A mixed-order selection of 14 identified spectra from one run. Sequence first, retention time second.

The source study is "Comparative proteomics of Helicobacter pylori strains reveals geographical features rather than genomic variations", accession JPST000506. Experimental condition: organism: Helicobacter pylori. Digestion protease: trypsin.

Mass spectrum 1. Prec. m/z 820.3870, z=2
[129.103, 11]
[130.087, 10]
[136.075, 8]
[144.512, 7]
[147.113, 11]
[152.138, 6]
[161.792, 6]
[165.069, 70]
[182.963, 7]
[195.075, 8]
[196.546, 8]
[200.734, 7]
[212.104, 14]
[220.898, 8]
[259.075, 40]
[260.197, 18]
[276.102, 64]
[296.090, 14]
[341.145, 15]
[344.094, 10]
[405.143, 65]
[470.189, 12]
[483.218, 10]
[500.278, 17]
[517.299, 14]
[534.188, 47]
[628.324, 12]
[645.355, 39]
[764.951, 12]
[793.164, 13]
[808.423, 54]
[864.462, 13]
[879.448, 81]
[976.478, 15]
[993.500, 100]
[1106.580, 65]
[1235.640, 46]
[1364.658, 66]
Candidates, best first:
1. M[Oxidation]QEELNAYQQEIK | confident, 99%
Annotated peaks:
129.103 → y1-H2O
130.087 → y1-NH3
136.075 → imm. Y
147.113 → y1
212.104 → b2-CH4SO
259.075 → b2-NH3
260.197 → y2
276.102 → b2
341.145 → b3-CH4SO
405.143 → b3
470.189 → b4-CH4SO
500.278 → y4-NH3
517.299 → y4
534.188 → b4
628.324 → y5-NH3
645.355 → y5
808.423 → y6
879.448 → y7
976.478 → y8-NH3
993.500 → y8
1106.580 → y9
1235.640 → y10
1364.658 → y11
Retention time: 84.2 min

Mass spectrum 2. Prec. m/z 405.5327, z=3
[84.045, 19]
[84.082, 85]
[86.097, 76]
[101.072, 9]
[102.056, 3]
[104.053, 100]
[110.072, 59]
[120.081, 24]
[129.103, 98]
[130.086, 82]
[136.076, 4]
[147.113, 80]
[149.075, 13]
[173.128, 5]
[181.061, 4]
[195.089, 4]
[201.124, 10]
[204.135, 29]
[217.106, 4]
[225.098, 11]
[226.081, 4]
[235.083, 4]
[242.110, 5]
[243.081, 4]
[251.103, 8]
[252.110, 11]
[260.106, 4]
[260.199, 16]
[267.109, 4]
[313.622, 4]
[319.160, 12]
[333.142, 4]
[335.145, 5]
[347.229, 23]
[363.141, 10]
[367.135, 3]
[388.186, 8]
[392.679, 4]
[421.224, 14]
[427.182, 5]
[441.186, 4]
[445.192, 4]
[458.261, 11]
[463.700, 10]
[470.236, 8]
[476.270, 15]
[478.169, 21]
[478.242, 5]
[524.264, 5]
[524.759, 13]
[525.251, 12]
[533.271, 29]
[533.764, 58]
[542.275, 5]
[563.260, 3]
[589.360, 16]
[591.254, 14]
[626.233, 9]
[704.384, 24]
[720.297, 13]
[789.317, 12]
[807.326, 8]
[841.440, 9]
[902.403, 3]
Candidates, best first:
1. MQNHDLESIK | confident, 99%
Annotated peaks:
84.045 → imm. E-H2O
84.082 → imm. K-NH3
86.097 → imm. L/I
101.072 → imm. Q
102.056 → imm. E
104.053 → imm. M
110.072 → imm. H
129.103 → y1-H2O
130.086 → y1-NH3
147.113 → y1
173.128 → int(SI-CO)
201.124 → int(SI)
243.081 → b2-NH3
252.110 → int(NH)
260.106 → b2
260.199 → y2
313.622 → b5^2+
347.229 → y3
367.135 → int(NHD)
421.224 → y7^2+
445.192 → int(DLES)
458.261 → y4-H2O
476.270 → y4
478.242 → y8^2+
533.271 → y9-H2O^2+
533.764 → y9-NH3^2+
542.275 → y9^2+
589.360 → y5
626.233 → b5
704.384 → y6
841.440 → y7
Retention time: 1.0 min

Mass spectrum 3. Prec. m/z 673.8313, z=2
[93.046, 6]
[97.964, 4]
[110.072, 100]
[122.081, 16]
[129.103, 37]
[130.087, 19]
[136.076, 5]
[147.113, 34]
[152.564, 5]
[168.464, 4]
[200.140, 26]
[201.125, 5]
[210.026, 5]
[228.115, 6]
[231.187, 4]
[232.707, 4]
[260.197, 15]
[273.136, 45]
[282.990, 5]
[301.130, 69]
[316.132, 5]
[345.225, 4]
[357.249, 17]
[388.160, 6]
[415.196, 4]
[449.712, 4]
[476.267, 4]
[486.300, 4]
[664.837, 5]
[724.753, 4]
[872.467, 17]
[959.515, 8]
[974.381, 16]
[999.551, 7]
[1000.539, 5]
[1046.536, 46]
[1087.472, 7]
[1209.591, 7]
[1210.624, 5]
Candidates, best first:
1. HYSSPSADELLK | confident, 99%
Annotated peaks:
110.072 → imm. H
129.103 → y1-H2O
130.087 → y1-NH3
136.076 → imm. Y
147.113 → y1
260.197 → y2
273.136 → a2
301.130 → b2
388.160 → b3
664.837 → p-H2O^2+
872.467 → y8
959.515 → y9
974.381 → b9
1046.536 → y10
1087.472 → b10
1209.591 → y11
Retention time: 65.2 min

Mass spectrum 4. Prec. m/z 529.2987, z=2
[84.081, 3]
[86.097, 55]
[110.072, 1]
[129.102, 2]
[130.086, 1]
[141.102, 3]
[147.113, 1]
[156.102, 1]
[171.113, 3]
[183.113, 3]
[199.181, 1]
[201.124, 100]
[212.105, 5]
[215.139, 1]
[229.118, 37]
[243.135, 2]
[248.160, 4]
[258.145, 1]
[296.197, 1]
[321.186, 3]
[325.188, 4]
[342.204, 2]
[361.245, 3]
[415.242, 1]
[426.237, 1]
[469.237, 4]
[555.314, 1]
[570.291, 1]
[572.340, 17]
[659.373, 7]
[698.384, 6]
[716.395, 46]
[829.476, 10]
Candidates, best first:
1. DLIGSPNLTK | confident, 99%
Annotated peaks:
84.081 → imm. K-NH3
86.097 → imm. L/I
129.102 → y1-H2O
130.086 → y1-NH3
147.113 → y1
171.113 → int(IG)
201.124 → a2
212.105 → int(PN)
215.139 → int(LT)
229.118 → b2
248.160 → y2
258.145 → int(IGS)
321.186 → y6-H2O^2+
325.188 → int(PNL)
342.204 → b3
361.245 → y3
415.242 → y8^2+
426.237 → int(PNLT)
555.314 → y5-NH3
572.340 → y5
659.373 → y6
698.384 → y7-H2O
716.395 → y7
829.476 → y8
Retention time: 88.8 min

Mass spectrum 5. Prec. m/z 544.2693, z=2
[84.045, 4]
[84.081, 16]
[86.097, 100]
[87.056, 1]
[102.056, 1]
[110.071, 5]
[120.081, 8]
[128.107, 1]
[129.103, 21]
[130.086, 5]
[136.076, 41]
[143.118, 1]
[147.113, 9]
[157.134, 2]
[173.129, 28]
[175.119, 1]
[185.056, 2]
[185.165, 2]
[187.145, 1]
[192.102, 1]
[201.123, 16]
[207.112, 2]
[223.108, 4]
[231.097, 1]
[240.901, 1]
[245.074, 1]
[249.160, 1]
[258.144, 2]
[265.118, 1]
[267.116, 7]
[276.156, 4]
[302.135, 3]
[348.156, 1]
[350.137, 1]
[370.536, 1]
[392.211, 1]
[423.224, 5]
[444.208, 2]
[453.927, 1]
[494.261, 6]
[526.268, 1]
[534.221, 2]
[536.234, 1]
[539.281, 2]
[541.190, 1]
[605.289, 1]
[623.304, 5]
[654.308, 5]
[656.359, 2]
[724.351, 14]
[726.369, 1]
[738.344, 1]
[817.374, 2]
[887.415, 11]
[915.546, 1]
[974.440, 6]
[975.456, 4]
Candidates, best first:
1. ISYTEAFEK | confident, 99%
Annotated peaks:
84.045 → imm. E-H2O
84.081 → imm. K-NH3
86.097 → imm. L/I
102.056 → imm. E
120.081 → imm. F
129.103 → y1-H2O
130.086 → y1-NH3
136.076 → imm. Y
147.113 → y1
173.129 → a2
201.123 → b2
231.097 → int(TE)
258.144 → y2-H2O
265.118 → int(YT)
276.156 → y2
302.135 → int(TEA)
348.156 → int(EAF)
423.224 → y3
444.208 → y7^2+
494.261 → y4
605.289 → y5-H2O
623.304 → y5
724.351 → y6
887.415 → y7
974.440 → y8
Retention time: 93.6 min

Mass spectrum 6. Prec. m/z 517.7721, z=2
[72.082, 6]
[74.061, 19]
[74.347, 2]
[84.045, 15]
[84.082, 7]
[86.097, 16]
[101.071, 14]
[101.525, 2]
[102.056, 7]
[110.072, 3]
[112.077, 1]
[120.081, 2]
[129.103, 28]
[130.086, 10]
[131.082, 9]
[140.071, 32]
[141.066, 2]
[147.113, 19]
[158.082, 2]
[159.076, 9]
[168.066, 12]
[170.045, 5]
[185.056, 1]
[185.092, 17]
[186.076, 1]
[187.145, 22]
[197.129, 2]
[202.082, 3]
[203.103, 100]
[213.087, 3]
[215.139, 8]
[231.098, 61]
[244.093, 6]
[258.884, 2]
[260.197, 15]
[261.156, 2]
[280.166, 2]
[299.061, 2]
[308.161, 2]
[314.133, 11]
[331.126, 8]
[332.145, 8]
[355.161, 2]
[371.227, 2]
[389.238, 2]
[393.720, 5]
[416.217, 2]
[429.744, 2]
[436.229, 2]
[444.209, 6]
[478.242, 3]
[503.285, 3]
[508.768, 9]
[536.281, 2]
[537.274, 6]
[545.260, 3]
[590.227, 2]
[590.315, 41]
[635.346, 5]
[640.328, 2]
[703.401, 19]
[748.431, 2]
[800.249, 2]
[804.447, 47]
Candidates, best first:
1. TETLSNELK | confident, 99%
Annotated peaks:
74.061 → a1
84.045 → imm. E-H2O
84.082 → imm. K-NH3
86.097 → imm. L/I
102.056 → imm. E
129.103 → y1-H2O
130.086 → y1-NH3
147.113 → y1
187.145 → int(TL-CO)
197.129 → int(TL-H2O)
202.082 → int(SN)
203.103 → a2
213.087 → b2-H2O
215.139 → int(TL)
231.098 → b2
244.093 → int(NE)
260.197 → y2
314.133 → b3-H2O
331.126 → int(SNE)
332.145 → b3
371.227 → y3-H2O
389.238 → y3
393.720 → y7-H2O^2+
416.217 → int(TLSN)
444.209 → int(LSNE)
503.285 → y4
508.768 → p-H2O^2+
590.315 → y5
703.401 → y6
804.447 → y7
Retention time: 23.9 min

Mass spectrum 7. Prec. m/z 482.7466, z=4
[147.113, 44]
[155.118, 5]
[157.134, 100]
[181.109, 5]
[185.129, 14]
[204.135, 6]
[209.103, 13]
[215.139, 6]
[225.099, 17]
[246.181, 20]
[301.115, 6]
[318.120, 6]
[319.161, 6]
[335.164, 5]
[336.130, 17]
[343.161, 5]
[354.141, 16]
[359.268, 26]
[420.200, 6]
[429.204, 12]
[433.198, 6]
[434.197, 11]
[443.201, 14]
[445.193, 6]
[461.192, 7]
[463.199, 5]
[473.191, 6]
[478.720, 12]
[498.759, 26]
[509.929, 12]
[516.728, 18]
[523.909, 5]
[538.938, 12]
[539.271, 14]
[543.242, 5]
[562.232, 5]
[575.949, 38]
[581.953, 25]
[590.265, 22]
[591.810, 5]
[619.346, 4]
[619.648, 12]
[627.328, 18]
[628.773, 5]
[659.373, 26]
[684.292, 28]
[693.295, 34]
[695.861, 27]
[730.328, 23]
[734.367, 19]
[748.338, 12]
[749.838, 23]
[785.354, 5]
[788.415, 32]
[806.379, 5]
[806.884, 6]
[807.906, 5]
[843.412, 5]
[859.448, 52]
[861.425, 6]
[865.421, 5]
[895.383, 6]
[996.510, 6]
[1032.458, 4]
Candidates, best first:
1. ALESHHASVHAEANDLVK | confident, 99%
Annotated peaks:
147.113 → y1
157.134 → a2
181.109 → int(HA-CO)
185.129 → b2
209.103 → int(HA)
225.099 → int(SH)
246.181 → y2
301.115 → int(AND)
336.130 → int(ESH-H2O)
343.161 → int(NDL)
354.141 → int(ESH)
359.268 → y3
433.198 → int(SHHA)
498.759 → y9^2+
509.929 → y14^3+
523.909 → b15^3+
538.938 → y15^3+
539.271 → y15^3+ 13C
581.953 → y16^3+
591.810 → y11^2+
619.648 → y17^3+
627.328 → y12^2+
659.373 → y6
695.861 → y13^2+
785.354 → b15^2+
788.415 → y7
807.906 → y15^2+
859.448 → y8
996.510 → y9
Retention time: 8.9 min

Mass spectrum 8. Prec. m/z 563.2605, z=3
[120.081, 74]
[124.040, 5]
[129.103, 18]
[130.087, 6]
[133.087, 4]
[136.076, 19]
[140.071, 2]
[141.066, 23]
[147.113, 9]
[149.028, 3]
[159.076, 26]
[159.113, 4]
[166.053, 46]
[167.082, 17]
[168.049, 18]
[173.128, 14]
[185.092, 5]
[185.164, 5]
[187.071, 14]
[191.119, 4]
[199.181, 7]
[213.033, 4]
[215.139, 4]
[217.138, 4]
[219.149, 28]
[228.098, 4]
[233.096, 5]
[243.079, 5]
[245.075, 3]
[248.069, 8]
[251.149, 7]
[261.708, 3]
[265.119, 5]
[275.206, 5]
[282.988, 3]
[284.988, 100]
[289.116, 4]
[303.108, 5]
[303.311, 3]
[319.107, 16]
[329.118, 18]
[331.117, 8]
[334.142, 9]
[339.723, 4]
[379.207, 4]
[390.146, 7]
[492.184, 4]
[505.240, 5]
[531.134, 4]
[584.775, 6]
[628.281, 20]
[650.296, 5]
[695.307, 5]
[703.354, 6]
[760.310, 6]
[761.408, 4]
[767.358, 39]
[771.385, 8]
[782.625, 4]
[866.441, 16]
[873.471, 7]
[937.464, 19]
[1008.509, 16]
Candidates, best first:
1. GEFVSC[Carbamidomethyl]AAVSEEM[Oxidation]KK | confident, 99%
Annotated peaks:
120.081 → imm. F
129.103 → y1-H2O
130.087 → y1-NH3
147.113 → y1
159.076 → a2
187.071 → b2
275.206 → y2
319.107 → int(SC[Carbamidomethyl]A)
334.142 → b3
390.146 → int(SC[Carbamidomethyl]AA)
584.775 → y10^2+
628.281 → y11^2+
767.358 → y6
866.441 → y7
873.471 → y8-CH4SO
937.464 → y8
1008.509 → y9
Retention time: 44.9 min

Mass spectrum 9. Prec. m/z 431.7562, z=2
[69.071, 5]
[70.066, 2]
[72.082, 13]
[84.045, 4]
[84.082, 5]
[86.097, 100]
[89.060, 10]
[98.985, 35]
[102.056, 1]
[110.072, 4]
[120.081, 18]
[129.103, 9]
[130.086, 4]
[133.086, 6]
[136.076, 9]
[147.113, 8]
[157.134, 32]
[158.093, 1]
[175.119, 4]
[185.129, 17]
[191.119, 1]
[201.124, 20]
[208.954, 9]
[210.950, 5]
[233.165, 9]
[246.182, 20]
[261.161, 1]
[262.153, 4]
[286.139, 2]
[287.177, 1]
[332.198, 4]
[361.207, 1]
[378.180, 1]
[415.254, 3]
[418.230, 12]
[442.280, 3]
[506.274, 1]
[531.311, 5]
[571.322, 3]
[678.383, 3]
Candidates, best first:
1. IAFIGDVK | confident, 99%
Annotated peaks:
72.082 → imm. V
84.082 → imm. K-NH3
86.097 → imm. L/I
120.081 → imm. F
129.103 → y1-H2O
130.086 → y1-NH3
147.113 → y1
157.134 → a2
185.129 → b2
233.165 → int(FI-CO)
246.182 → y2
261.161 → int(FI)
286.139 → int(IGD)
332.198 → b3
361.207 → y3
418.230 → y4
531.311 → y5
678.383 → y6
Retention time: 116.8 min

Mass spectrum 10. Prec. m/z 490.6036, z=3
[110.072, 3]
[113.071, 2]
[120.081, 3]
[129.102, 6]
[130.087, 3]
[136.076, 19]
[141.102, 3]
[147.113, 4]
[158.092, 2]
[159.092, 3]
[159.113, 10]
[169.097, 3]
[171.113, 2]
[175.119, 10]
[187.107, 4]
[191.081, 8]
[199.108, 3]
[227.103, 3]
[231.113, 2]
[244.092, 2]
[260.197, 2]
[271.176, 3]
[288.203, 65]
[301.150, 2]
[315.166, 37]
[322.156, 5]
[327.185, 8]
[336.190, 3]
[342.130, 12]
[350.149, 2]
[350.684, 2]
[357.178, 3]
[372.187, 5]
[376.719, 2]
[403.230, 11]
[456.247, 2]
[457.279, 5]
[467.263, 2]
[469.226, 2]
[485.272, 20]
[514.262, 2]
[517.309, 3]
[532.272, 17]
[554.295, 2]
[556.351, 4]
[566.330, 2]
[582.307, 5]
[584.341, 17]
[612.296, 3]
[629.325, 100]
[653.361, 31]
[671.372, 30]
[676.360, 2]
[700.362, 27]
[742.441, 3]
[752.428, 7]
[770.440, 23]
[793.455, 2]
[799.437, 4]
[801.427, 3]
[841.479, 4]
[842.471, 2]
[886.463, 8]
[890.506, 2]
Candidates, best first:
1. KGDALVSVAPEDLR | confident, 99%
Annotated peaks:
158.092 → y1-NH3
159.113 → int(VS-CO)
169.097 → b2-NH3
171.113 → int(VA)
175.119 → y1
187.107 → int(VS)
199.108 → int(PE-CO)
227.103 → int(PE)
244.092 → int(GDA)
271.176 → y2-NH3
288.203 → y2
301.150 → b3
315.166 → y5^2+
327.185 → b7-H2O^2+
336.190 → b7^2+
342.130 → int(PED)
350.684 → y6^2+
357.178 → int(GDAL)
372.187 → b4
376.719 → b8-H2O^2+
403.230 → y3
457.279 → a5
467.263 → b5-H2O
485.272 → b5
514.262 → y4-H2O
532.272 → y4
566.330 → b6-H2O
584.341 → b6
612.296 → y5-NH3
629.325 → y5
653.361 → b7-H2O
671.372 → b7
700.362 → y6
742.441 → a8
752.428 → b8-H2O
770.440 → b8
799.437 → y7
841.479 → b9
886.463 → y8
Likely co-fragmented peptide: HM[Oxidation]ALIPYIVDRK, 3+, precursor 491.27. Ions: y1 147.113, b4 469.226, y4 517.309, b5 582.307, y6 793.455, y7 890.506
Retention time: 102.4 min

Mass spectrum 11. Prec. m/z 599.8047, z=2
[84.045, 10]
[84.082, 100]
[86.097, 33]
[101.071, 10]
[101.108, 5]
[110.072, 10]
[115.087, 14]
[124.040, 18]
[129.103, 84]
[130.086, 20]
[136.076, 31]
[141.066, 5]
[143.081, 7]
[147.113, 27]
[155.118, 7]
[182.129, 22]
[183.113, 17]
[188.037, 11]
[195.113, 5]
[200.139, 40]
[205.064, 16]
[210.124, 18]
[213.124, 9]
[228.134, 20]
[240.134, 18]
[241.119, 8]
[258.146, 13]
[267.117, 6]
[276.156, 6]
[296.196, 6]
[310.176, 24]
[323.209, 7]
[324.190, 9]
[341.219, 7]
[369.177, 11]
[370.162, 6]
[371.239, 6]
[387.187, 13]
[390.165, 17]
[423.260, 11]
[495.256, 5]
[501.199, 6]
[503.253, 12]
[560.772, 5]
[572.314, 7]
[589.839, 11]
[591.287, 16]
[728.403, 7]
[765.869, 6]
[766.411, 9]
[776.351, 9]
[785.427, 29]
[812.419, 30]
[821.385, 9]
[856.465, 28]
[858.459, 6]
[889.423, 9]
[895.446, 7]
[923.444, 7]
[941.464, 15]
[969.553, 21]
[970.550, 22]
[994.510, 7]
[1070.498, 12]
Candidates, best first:
1. KEEPYELYK | confident, 99%
Annotated peaks:
84.045 → imm. E-H2O
84.082 → imm. K-NH3
86.097 → imm. L/I
101.108 → a1
129.103 → y1-H2O
130.086 → y1-NH3
136.076 → imm. Y
147.113 → y1
240.134 → b2-H2O
241.119 → b2-NH3
258.146 → b2
310.176 → y2
369.177 → b3-H2O
370.162 → b3-NH3
387.187 → b3
390.165 → int(EPY)
423.260 → y3
503.253 → int(PYEL)
591.287 → p-NH3^2+
776.351 → b6
812.419 → y6
889.423 → b7
923.444 → y7-H2O
941.464 → y7
1070.498 → y8
Likely co-fragmented peptide: QVIAGGVNSPVR, 2+, precursor 598.84. Ions: b2 228.134, b3 341.219, y3 371.239, y5 572.314, y7 728.403, y8 785.427, y9 856.465, y10 969.553
Retention time: 38.7 min

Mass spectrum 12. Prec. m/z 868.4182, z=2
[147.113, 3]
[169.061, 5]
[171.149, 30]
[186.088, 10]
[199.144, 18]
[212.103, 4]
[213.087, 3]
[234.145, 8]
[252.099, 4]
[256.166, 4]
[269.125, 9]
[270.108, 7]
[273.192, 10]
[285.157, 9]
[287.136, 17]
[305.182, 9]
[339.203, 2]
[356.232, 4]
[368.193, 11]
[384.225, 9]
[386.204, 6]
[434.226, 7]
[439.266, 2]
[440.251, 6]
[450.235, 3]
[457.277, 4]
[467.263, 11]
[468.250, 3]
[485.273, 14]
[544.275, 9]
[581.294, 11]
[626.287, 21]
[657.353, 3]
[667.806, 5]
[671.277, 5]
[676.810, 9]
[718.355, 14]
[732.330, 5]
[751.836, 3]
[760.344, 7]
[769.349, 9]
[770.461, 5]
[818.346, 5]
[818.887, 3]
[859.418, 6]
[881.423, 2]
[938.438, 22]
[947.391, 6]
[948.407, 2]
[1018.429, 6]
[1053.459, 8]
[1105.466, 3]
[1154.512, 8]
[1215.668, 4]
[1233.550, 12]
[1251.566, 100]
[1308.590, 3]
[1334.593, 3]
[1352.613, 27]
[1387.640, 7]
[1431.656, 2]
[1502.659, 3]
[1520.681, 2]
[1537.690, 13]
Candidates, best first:
1. VVGQTPTDGYHFEASK | confident, 99%
Annotated peaks:
147.113 → y1
171.149 → a2
186.088 → int(GQ)
199.144 → b2
234.145 → y2
256.166 → b3
269.125 → int(GQT-H2O)
285.157 → int(VGQ)
287.136 → int(GQT)
305.182 → y3
356.232 → a4
384.225 → b4
386.204 → int(VGQT)
434.226 → y4
457.277 → a5
467.263 → b5-H2O
468.250 → b5-NH3
485.273 → b5
581.294 → y5
626.287 → y11^2+
667.806 → y12-H2O^2+
671.277 → int(PTDGYH)
676.810 → y12^2+
718.355 → y6
732.330 → y13-NH3^2+
760.344 → y14-H2O^2+
769.349 → y14^2+
818.887 → y15^2+
859.418 → p-H2O^2+
881.423 → y7
938.438 → y8
1053.459 → y9
1154.512 → y10
1233.550 → y11-H2O
1251.566 → y11
1334.593 → y12-H2O
1352.613 → y12
1431.656 → b13
1520.681 → y14-NH3
1537.690 → y14
Retention time: 57.4 min

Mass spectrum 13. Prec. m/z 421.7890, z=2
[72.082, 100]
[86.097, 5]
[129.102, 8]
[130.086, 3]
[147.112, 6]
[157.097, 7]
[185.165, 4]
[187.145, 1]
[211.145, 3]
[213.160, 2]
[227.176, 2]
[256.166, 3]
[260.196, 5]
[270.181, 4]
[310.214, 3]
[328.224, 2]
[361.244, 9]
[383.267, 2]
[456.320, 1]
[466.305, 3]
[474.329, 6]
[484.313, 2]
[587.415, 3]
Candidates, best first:
1. VGVLITIK | confident, 99%
Annotated peaks:
72.082 → imm. V
86.097 → imm. L/I
129.102 → a2
130.086 → y1-NH3
147.112 → y1
157.097 → b2
185.165 → int(VL-CO)
213.160 → int(VL)
227.176 → int(LI)
256.166 → b3
260.196 → y2
270.181 → int(GVL)
310.214 → int(LIT-H2O)
328.224 → int(LIT)
361.244 → y3
383.267 → int(GVLI)
456.320 → y4-H2O
474.329 → y4
587.415 → y5
Retention time: 119.8 min

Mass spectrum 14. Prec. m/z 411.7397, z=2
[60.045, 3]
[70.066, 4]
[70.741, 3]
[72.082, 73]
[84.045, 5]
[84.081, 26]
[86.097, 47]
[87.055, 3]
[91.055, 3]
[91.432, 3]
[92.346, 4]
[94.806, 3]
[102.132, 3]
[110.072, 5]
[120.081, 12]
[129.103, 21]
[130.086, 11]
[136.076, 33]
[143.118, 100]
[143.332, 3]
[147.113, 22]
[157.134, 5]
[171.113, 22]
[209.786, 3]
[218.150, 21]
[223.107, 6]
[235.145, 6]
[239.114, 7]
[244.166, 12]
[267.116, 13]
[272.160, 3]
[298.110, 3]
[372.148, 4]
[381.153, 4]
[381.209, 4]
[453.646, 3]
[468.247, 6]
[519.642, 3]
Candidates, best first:
1. AVALSYAK | fairly confident, 95%
Annotated peaks:
60.045 → imm. S
72.082 → imm. V
84.081 → imm. K-NH3
86.097 → imm. L/I
129.103 → y1-H2O
130.086 → y1-NH3
136.076 → imm. Y
143.118 → a2
147.113 → y1
171.113 → b2
218.150 → y2
272.160 → int(ALS)
381.209 → y3
468.247 → y4
Retention time: 10.1 min